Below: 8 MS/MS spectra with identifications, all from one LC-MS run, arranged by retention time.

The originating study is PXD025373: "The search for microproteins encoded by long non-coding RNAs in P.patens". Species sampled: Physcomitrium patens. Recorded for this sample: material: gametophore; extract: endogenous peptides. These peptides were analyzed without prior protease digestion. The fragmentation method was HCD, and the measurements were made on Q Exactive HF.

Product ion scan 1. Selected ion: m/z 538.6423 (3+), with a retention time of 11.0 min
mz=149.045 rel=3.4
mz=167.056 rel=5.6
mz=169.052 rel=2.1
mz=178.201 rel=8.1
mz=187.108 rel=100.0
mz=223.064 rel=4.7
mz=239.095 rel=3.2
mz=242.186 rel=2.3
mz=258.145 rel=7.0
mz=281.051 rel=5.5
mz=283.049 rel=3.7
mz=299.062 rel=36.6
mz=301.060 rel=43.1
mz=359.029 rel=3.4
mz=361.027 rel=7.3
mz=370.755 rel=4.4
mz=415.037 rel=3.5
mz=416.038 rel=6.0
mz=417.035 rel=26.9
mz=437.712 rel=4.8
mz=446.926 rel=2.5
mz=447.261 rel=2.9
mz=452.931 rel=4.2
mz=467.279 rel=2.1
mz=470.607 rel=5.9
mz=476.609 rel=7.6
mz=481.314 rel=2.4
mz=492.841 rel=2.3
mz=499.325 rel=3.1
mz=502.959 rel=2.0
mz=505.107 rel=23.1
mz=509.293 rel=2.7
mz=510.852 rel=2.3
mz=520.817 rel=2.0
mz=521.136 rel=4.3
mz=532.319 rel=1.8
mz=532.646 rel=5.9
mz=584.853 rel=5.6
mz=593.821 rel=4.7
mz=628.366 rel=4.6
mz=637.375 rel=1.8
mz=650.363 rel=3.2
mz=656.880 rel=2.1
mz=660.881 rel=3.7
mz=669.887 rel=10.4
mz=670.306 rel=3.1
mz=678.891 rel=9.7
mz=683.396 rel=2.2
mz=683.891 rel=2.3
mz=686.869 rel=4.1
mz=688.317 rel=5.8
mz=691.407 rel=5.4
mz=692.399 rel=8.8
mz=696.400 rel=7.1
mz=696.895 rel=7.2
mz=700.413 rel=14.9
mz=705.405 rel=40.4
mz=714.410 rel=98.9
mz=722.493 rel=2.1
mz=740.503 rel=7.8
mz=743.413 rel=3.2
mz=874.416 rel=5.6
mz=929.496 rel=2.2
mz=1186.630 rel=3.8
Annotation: 187.108 (y2 +PA); 258.145 (y3 +A); 874.416 (y9); 437.712 (y9²⁺); 686.869 (y13²⁺); 743.413 (y14²⁺ +I); 242.186 (b2 +KI); 499.325 (b4 +KE); 740.503 (b6 +KL); 370.755 (b6²⁺); 584.853 (b10²⁺); 628.366 (b11²⁺ +S); 678.891 (b12²⁺ +T); 714.410 (b13²⁺ +A); 481.314 (b4-H2O); 722.493 (b6-H2O); 669.887 (b12-H2O²⁺); 705.405 (b13-H2O²⁺)
Top hit: KIKEKLPGHHSTAPA (prob. 0.99)
Theoretical neutral mass: 1612.9049 Da
Bonds covered: 8 of 14
Observed mass: 1612.905 Da

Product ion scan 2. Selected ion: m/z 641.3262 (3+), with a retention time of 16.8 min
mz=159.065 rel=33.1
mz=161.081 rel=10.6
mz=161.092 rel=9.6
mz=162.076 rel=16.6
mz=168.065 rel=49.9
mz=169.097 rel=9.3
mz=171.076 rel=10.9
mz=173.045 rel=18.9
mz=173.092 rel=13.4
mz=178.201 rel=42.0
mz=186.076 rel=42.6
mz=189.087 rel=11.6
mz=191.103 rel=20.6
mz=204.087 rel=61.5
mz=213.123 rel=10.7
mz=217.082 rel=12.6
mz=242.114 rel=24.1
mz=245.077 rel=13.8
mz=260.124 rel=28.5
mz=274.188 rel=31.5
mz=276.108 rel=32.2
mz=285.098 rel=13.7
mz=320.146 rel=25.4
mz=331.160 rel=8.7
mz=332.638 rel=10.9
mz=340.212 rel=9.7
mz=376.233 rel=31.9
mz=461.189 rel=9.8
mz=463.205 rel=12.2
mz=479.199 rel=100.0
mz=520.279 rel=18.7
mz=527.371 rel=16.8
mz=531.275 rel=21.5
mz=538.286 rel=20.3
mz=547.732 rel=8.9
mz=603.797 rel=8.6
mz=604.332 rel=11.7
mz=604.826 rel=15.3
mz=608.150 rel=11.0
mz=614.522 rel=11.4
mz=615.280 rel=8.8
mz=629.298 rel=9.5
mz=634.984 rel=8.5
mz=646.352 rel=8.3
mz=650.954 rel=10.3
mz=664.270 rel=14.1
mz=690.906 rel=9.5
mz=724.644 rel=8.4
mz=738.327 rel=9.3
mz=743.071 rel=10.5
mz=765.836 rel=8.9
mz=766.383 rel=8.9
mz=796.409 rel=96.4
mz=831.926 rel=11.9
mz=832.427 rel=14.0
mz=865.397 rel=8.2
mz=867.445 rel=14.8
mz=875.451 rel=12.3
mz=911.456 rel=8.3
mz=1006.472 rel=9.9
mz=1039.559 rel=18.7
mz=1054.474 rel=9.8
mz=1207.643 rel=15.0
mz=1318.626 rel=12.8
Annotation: 274.188 (y2 +VR); 1039.559 (y9); 520.279 (y9²⁺); 1207.643 (y11 +PA); 604.332 (y11²⁺); 796.409 (y15²⁺); 831.926 (y16²⁺ +A); 867.445 (y17²⁺ +A); 189.087 (b2 +TS); 260.124 (b3 +A); 331.160 (b4 +A); 171.076 (b2-H2O); 242.114 (b3-H2O); 865.397 (b10-H2O); 161.092 (a2); 832.427 (y16²⁺ M+1)
Top hit: TSAAPESAPAPPKQEADVR (prob. 0.90)
Theoretical neutral mass: 1920.9541 Da
Bonds covered: 6 of 18
Observed mass: 1920.957 Da

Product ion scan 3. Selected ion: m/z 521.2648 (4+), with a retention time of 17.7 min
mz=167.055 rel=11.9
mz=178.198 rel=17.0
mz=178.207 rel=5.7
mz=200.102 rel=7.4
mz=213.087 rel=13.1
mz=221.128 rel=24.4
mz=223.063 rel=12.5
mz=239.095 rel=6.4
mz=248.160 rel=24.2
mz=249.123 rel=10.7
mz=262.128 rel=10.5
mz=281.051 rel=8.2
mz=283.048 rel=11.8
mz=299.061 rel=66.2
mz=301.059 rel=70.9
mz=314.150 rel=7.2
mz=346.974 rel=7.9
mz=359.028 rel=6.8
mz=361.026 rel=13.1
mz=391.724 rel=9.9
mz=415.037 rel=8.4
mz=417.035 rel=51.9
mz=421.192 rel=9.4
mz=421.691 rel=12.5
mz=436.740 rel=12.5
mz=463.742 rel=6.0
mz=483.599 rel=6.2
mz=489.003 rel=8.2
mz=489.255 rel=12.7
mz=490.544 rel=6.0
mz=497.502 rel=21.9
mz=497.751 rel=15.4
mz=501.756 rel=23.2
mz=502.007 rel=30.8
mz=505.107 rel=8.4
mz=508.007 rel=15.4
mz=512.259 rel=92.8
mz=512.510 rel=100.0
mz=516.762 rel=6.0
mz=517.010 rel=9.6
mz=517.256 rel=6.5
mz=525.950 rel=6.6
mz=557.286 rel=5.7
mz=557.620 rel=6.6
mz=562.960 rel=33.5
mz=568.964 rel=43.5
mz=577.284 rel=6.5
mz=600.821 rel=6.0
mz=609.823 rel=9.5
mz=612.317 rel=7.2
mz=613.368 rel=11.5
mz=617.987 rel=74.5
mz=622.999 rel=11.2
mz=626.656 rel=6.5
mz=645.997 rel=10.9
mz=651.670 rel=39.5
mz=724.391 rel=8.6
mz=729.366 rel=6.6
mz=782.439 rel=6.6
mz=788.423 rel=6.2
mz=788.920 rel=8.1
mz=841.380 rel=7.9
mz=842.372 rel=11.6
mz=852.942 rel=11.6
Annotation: 248.160 (y2 +TK); 577.284 (y5 +AEE); 609.823 (y11²⁺); 724.391 (y13²⁺ +TK); 788.423 (y14²⁺ +Q); 525.950 (y14³⁺); 852.942 (y15²⁺ +E); 568.964 (y15³⁺); 617.987 (y16³⁺ +F); 463.742 (y16⁴⁺); 651.670 (y17³⁺ +T); 489.003 (y17⁴⁺); 213.087 (b2-H2O); 516.762 (precursor-H2O⁴⁺); 517.010 (precursor-NH3⁴⁺); 489.255 (y17⁴⁺ M+1); 517.256 (precursor-NH3⁴⁺ M+1); 788.920 (y14²⁺ M+1)
Top hit: (ac)-STFEQTKEQAGKKAEETK (prob. 0.90)
Theoretical neutral mass: 2081.0277 Da
Bonds covered: 8 of 17
Observed mass: 2081.030 Da

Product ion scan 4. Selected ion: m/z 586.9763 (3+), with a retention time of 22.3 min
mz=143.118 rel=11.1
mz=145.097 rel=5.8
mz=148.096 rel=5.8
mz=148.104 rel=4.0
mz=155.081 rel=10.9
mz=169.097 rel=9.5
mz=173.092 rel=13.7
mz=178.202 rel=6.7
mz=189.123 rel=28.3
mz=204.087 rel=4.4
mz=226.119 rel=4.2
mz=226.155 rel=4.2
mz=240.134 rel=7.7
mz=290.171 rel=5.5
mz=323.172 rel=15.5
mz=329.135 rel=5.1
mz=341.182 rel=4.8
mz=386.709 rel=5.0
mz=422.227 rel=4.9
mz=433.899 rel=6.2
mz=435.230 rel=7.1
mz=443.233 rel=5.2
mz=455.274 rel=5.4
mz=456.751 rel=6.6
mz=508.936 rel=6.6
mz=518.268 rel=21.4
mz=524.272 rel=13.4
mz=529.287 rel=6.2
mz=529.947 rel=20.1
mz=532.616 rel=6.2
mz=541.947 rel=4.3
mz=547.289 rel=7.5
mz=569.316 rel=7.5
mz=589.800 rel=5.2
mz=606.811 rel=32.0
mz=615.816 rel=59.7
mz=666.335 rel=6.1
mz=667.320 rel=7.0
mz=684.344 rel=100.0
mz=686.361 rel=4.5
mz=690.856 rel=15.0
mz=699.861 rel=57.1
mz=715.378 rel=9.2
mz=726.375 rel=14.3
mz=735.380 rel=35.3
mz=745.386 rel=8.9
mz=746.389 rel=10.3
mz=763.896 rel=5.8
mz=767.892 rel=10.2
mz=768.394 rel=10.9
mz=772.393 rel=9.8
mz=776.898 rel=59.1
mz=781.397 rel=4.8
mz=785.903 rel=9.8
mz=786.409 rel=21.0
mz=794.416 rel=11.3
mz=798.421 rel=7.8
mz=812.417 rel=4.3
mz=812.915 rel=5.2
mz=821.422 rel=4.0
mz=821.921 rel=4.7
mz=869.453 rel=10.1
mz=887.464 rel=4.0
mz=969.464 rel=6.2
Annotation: 189.123 (y2 +AV); 290.171 (y3 +T); 455.274 (b4); 569.316 (b5 +N); 684.344 (b6 +D); 781.397 (b7 +P); 615.816 (b11²⁺); 699.861 (b13²⁺ +PA); 735.380 (b14²⁺ +A); 785.903 (b15²⁺ +T); 821.422 (b16²⁺ +A); 529.287 (y11-H2O²⁺); 666.335 (b6-H2O); 667.320 (b6-NH3); 606.811 (b11-H2O²⁺); 690.856 (b13-H2O²⁺); 726.375 (b14-H2O²⁺); 776.898 (b15-H2O²⁺); 812.417 (b16-H2O²⁺); 812.915 (b16-NH3²⁺); 145.097 (internal AT-CO); 155.081 (internal AT-H2O); 169.097 (internal PA); 173.092 (internal AT); 226.155 (internal PK); 240.134 (internal PAA); 341.182 (internal DPK); 547.289 (internal PKYGT); 821.921 (b16²⁺ M+1)
Top hit: QRAVNDPKYGTPAATAV (prob. 0.99)
Theoretical neutral mass: 1757.9060 Da
Bonds covered: 9 of 16
Observed mass: 1757.907 Da

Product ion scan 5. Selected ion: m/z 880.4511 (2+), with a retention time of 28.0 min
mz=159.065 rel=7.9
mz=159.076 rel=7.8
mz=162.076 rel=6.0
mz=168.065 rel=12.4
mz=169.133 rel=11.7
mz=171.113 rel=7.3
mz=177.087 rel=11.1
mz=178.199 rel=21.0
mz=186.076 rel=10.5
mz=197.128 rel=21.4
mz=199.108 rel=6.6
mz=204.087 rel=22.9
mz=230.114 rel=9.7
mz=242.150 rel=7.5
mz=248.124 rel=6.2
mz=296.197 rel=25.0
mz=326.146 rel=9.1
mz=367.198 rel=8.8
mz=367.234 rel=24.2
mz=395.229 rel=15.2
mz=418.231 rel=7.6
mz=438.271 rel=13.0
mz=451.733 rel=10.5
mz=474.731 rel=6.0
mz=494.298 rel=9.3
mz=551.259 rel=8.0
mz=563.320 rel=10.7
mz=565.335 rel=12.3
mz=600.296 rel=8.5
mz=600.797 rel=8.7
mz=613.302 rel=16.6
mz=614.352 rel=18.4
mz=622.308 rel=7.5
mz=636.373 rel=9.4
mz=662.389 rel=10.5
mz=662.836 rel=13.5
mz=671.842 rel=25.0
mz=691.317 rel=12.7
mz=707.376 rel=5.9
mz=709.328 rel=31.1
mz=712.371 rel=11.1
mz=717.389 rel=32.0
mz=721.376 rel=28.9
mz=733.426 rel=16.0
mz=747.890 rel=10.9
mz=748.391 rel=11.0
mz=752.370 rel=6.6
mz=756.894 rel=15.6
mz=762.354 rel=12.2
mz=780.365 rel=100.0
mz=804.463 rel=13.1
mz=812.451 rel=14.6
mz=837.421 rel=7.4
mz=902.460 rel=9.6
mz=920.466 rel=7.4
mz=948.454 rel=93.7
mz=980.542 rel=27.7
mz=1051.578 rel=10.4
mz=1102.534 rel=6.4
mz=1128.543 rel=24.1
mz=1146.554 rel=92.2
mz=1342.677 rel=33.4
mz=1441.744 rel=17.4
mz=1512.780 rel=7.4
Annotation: 177.087 (y2 +SA); 248.124 (y3 +A); 418.231 (y5 +VA); 614.352 (y7 +PV); 812.451 (y9 +PT); 980.542 (y11 +PA); 1051.578 (y12 +A); 326.146 (b3 +HST); 551.259 (b5 +PQ); 709.328 (b7 +SA); 780.365 (b8 +A); 948.454 (b10 +PA); 474.731 (b10²⁺); 1146.554 (b12 +PT); 622.308 (b13²⁺ +P); 1342.677 (b14 +V); 671.842 (b14²⁺); 1441.744 (b15 +V); 721.376 (b15²⁺); 1512.780 (b16 +A); 756.894 (b16²⁺); 159.076 (y2-H2O); 230.114 (y3-H2O); 691.317 (b7-H2O); 762.354 (b8-H2O); 1128.543 (b12-H2O); 613.302 (b13-H2O²⁺); 662.836 (b14-H2O²⁺); 712.371 (b15-H2O²⁺); 747.890 (b16-H2O²⁺); 752.370 (a8); 920.466 (a10); 169.133 (internal PV-CO); 171.113 (internal VA); 197.128 (internal PV); 199.108 (internal TP); 242.150 (internal VAA); 296.197 (internal PVV); 367.198 (internal PAPT); 367.234 (internal PVVA); 395.229 (internal PTPV); 438.271 (internal PVVAA); 494.298 (internal PTPVV); 563.320 (internal PAPTPV); 565.335 (internal PTPVVA); 748.391 (b16-H2O²⁺ M+1)
Top hit: HSTPQSAAPAPTPVVAASA (prob. 0.99)
Theoretical neutral mass: 1758.8901 Da
Bonds covered: 11 of 18
Observed mass: 1758.888 Da

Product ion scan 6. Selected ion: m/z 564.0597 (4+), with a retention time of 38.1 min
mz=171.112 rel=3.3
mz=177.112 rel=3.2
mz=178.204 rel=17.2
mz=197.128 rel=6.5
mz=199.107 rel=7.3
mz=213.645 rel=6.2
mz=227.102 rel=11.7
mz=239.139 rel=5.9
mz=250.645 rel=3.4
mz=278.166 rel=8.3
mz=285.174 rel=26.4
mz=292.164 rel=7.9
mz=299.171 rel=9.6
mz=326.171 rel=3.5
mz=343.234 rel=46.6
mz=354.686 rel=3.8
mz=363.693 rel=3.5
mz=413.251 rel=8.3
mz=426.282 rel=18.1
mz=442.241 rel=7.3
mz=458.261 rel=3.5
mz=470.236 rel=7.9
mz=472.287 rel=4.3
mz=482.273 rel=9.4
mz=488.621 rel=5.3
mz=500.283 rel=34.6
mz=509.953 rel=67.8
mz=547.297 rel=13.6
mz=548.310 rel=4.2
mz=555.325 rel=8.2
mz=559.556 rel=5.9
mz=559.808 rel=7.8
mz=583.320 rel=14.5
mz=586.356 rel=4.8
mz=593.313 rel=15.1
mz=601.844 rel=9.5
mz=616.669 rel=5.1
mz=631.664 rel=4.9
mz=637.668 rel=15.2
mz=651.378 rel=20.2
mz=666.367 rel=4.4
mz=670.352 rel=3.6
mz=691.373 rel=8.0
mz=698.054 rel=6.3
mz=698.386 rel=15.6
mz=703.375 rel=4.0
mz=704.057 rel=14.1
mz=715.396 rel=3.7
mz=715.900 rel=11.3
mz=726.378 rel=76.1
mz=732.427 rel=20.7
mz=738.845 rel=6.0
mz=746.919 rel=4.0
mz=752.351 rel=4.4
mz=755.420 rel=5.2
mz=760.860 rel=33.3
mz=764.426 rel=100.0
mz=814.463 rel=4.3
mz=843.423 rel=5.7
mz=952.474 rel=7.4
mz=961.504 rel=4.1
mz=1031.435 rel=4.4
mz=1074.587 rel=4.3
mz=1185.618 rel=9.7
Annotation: 343.234 (y3 +PVK); 458.261 (y4 +D); 586.356 (y5 +K); 715.396 (y6 +E); 239.139 (y6³⁺); 814.463 (y7 +V); 961.504 (y8 +M(ox)); 1074.587 (y9 +I); 601.844 (y10²⁺ +K); 651.378 (y11²⁺ +V); 715.900 (y12²⁺ +E); 764.426 (y13²⁺ +P); 509.953 (y13³⁺); 666.367 (y17³⁺); 704.057 (y18³⁺ +I); 413.251 (b3 +(ac)-TIR); 500.283 (b4 +S); 250.645 (b4²⁺); 299.171 (b5²⁺ +P); 726.378 (b6 +E); 363.693 (b6²⁺); 952.474 (b8 +PE); 637.668 (b16³⁺); 732.427 (y13-CH4SO²⁺); 755.420 (y13-H2O²⁺); 482.273 (b4-H2O); 354.686 (b6-H2O²⁺); 472.287 (a4); 698.386 (a6); 559.556 (precursor-H2O⁴⁺); 559.808 (precursor-NH3⁴⁺); 197.128 (internal PV); 199.107 (internal PE-CO); 227.102 (internal PE); 326.171 (internal PEV); 470.236 (internal RSPE)
Top hit: (ac)-TIRSPEPEVKIM(ox)VEKDPVK (prob. 0.99)
Theoretical neutral mass: 2252.2086 Da
Bonds covered: 16 of 18
Observed mass: 2252.210 Da

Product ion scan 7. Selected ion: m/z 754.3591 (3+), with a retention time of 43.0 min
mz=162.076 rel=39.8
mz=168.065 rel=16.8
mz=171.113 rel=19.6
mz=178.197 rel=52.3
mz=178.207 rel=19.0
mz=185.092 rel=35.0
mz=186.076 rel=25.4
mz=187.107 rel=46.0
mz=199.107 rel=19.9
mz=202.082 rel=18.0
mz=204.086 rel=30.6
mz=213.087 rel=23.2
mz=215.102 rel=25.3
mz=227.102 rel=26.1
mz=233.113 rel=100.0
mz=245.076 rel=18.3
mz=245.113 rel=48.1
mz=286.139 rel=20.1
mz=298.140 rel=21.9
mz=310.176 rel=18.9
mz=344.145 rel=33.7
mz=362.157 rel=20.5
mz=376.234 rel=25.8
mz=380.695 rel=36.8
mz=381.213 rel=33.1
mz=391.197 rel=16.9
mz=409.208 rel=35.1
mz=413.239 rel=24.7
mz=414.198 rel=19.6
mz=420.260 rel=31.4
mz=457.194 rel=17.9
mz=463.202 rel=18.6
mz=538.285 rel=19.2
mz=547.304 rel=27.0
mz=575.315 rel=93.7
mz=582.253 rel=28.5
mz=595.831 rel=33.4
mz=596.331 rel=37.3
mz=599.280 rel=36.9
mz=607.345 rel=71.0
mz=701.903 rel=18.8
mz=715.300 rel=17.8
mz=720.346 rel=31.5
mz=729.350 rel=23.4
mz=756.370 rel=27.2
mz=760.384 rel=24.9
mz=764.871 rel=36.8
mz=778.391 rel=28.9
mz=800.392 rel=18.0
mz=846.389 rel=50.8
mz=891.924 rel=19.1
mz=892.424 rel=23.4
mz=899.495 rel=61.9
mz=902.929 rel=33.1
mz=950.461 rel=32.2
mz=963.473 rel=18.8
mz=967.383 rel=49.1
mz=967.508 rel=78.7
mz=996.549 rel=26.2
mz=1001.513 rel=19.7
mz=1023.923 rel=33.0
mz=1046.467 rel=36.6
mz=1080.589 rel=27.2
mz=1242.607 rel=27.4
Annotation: 233.113 (y2 +DV); 362.157 (y3 +E); 286.139 (b3 +DGL); 414.198 (b4 +Q); 599.280 (b6 +NA); 1242.607 (b13); 729.350 (b16²⁺ +GSA); 764.871 (b17²⁺ +A); 800.392 (b18²⁺ +A); 950.461 (b21²⁺ +SNV); 215.102 (y2-H2O); 344.145 (y3-H2O); 582.253 (b6-NH3); 720.346 (b16-H2O²⁺); 891.924 (b20-H2O²⁺); 892.424 (b20-H2O²⁺ M+1)
Top hit: DGLQNAGSTAKQAGSAAASNVEDV (prob. 0.90)
Theoretical neutral mass: 2260.0567 Da
Bonds covered: 9 of 23
Observed mass: 2260.055 Da

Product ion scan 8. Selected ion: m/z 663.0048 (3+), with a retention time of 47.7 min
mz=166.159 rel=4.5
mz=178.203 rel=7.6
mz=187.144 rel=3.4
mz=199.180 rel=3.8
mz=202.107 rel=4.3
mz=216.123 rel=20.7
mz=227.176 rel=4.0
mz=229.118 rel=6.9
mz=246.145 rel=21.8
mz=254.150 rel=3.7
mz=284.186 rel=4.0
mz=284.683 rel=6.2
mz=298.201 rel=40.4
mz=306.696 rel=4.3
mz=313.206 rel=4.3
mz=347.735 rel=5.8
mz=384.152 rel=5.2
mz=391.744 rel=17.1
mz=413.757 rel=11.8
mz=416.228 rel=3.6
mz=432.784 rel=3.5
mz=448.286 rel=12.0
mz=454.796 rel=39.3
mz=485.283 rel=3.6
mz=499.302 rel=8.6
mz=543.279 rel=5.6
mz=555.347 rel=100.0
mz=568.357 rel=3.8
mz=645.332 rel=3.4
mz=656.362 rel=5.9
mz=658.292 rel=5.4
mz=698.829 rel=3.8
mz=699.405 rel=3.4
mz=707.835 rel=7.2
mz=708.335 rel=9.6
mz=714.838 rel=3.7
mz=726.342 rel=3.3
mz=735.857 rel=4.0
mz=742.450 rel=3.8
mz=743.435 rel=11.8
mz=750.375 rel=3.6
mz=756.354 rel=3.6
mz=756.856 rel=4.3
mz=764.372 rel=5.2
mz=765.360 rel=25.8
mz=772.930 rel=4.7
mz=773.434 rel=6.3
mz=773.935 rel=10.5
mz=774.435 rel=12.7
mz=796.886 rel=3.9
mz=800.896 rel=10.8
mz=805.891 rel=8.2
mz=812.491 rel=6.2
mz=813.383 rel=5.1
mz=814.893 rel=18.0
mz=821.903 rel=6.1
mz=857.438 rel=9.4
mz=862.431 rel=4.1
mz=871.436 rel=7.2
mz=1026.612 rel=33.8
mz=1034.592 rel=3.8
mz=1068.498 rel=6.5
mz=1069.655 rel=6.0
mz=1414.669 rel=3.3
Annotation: 246.145 (y2 +LN); 726.342 (b9); 813.383 (b10 +S); 1414.669 (b16); 707.835 (b16²⁺); 765.360 (b17²⁺ +D); 814.893 (b18²⁺ +V); 871.436 (b19²⁺ +L); 229.118 (y2-NH3); 800.896 (y17-H2O²⁺); 254.150 (b3-H2O); 708.335 (b9-H2O); 1068.498 (b13-H2O); 756.354 (b17-H2O²⁺); 756.856 (b17-NH3²⁺); 805.891 (b18-H2O²⁺); 862.431 (b19-H2O²⁺); 187.144 (a2); 384.152 (internal PGGDG)
Top hit: LTGPGGDGASTTAKEADVLLN (prob. 0.90)
Theoretical neutral mass: 1985.9906 Da
Bonds covered: 6 of 20
Observed mass: 1985.993 Da